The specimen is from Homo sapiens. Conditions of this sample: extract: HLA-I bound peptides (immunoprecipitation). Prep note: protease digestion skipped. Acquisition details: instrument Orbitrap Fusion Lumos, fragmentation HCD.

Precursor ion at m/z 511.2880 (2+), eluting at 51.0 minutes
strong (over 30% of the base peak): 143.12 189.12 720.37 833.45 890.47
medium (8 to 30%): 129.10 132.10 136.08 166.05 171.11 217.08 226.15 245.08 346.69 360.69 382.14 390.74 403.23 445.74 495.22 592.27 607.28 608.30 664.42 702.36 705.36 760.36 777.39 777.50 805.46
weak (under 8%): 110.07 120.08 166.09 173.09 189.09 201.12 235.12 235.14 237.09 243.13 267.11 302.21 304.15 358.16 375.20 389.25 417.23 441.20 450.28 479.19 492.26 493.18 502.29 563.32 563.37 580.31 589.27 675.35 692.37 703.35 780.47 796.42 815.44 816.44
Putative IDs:
1. KPHEDIIGI | firm
Mods: none; Monoisotopic mass: 1020.5604 Da; Matched intensity: 67%; Backbone bonds with an ion: 6 of 8; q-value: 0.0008; Protein: Phosphatidylinositide phosphatase SAC2 (INPP5F, Q9Y2H2); Species: Homo sapiens; Precursor neutral mass: 1020.561 Da; Order not fixed by the main ion series: K1-P2, H3-E4
Assigned peaks: 110.07 immonium H; 132.10 y1; 171.11 y2-H2O; 189.12 y2; 217.08 int(ED-CO); 226.15 b2; 235.12 int(PH); 245.08 int(ED); 267.11 int(HE); 302.21 y3; 304.15 b5^2+; 360.69 b6^2+; 382.14 int(HED); 417.23 b7^2+; 445.74 b8^2+; 479.19 int(PHED); 492.26 b4; 495.22 int(HEDI); 502.29 precursor-H2O^2+; 589.27 b5-H2O; 592.27 int(PHEDI); 607.28 b5; 692.37 a6; 702.36 b6-H2O; 705.36 int(PHEDII); 720.37 b6; 796.42 y7; 805.46 a7; 815.44 b7-H2O; 833.45 b7; 890.47 b8